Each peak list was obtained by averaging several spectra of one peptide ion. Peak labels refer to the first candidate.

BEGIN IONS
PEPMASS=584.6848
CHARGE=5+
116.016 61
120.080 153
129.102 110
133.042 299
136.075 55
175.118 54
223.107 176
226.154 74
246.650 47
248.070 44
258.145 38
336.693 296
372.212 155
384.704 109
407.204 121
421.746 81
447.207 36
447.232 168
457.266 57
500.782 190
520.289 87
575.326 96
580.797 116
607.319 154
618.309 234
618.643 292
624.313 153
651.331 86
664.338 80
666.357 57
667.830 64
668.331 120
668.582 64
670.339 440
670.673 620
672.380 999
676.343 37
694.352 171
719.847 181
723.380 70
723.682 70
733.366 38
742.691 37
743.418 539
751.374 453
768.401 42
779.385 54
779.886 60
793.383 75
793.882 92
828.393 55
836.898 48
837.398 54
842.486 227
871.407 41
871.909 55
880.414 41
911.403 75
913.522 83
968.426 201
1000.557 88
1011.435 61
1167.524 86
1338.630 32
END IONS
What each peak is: 175.12 y1+ +R; 447.23 y4+ +TGN; 575.33 y5+ +K; 672.38 y6+ +P; 336.69 y6++; 743.42 y7+ +A; 372.21 y7++; 842.49 y8+ +V; 421.75 y8++; 913.52 y9+ +A; 457.27 y9++; 1000.56 y10+ +S; 500.78 y10++; 580.80 y11++ +C(+57.02); 624.31 y12++ +S; 667.83 y13++ +S; 618.31 y17+++; 651.33 y18+++ +V; 670.34 y19+++ +G; 723.68 y20+++ +C(+57.02); 742.69 y21+++ +G; 407.20 b3+ +SYR; 520.29 b4+ +I; 607.32 b5+ +S; 694.35 b6+ +S; 751.37 b7+ +G; 911.40 b8+ +C(+57.02); 968.43 b9+ +G; 719.85 b13++; 793.38 b14++ +F; 836.90 b15++ +S; 880.41 b16++ +S; 676.34 b6-H2O+; 733.37 b7-H2O+; 828.39 b15-NH3++; 871.41 b16-H2O++; 223.11 a2+; 666.36 a6+; 723.38 a7+; 226.15 int PK; 248.07 int SC(+57.02); 258.15 int GVT; 120.08 imm(F); 133.04 imm(C(cam)); 136.08 imm(Y); 618.64 y17+++ M+1; 670.67 y19+++ M+1; 793.88 b14++ M+1; 837.40 b15++ M+1; 871.91 b16-H2O++ M+1
Ranked matches:
- SYRISSGC(+57.02)GVTRNFSSC(+57.02)SAVAPKTGNR [almost certain, 99%]
Modified residues: carbamidomethylation on C8 and carbamidomethylation on C17
Theoretical neutral mass: 2918.3876 Da
Bond coverage: 20 of 26
Source protein: Keratin, type II cuticular Hb5 (KRT85, P78386)
Protein positions: 5-31
Organism: Homo sapiens
Order not shown by the fragments: S1-R3, T11-N13, T24-N26

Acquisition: The sample material stems from Homo sapiens. Fragmented by HCD.